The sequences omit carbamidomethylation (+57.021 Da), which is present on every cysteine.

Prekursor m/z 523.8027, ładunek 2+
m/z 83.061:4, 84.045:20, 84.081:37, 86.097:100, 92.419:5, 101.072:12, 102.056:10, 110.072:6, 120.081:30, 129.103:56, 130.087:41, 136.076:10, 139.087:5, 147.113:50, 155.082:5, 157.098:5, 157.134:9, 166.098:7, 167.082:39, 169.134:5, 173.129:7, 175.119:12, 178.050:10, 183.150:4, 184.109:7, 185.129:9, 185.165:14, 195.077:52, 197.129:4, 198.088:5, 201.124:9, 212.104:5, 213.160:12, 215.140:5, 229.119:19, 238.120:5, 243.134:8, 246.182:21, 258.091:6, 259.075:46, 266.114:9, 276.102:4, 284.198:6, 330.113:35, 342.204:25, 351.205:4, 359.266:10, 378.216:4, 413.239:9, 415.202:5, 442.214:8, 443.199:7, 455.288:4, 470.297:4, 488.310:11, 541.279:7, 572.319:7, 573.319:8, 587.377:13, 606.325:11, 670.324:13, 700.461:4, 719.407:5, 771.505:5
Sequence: QM[+15.9949]ALVELVK
Assignment confidence: high, 99%
Molecular formula: C46H83N11O14S
Mass error: +6.4 ppm
Bond coverage: 7 of 8
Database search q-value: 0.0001
Measured neutral mass: 1045.591 Da
Order not shown by the fragments: Q1-M2
Ions assigned:
  86.097 imm. L/I
  129.103 y1-H2O+
  147.113 y1+
  259.075 b2-NH3+
  130.087 y1-NH3+
  84.081 imm. K-NH3
  330.113 b3-NH3+
  342.204 int LVE
  246.182 y2+
  84.045 imm. E-H2O
  229.119 int VE
  185.165 int LV-CO
  670.324 b6-H2O+
  587.377 y5+
  213.160 int LV
  101.072 a1+
  488.310 y4+
  102.056 imm. E
  359.266 y3+
  413.239 int ALVE
  185.129 int AL
  201.124 int VE-CO
  157.134 int AL-CO
  442.214 b4-H2O+
  243.134 int EL
  541.279 b5-H2O+
  443.199 b4-NH3+
  284.198 int ALV
  258.091 b2-H2O+
  215.140 int EL-CO
  771.505 y7+
  212.104 b2-CH4SO+
  700.461 y6+
  470.297 y4-H2O+
  455.288 int LVEL
  276.102 b2+

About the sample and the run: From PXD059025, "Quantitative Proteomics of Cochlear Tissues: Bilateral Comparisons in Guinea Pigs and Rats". Organisms in this study: Rattus norvegicus and Cavia porcellus. Recorded for this sample: run type: fraction series; material: cochlea (whole tissue); health: healthy; extract: SDS-PAGE in-gel trypsin digest; fraction: gel slice 4. Cleavage enzyme: trypsin. Mass spectrometer Q Exactive, fragmentation HCD.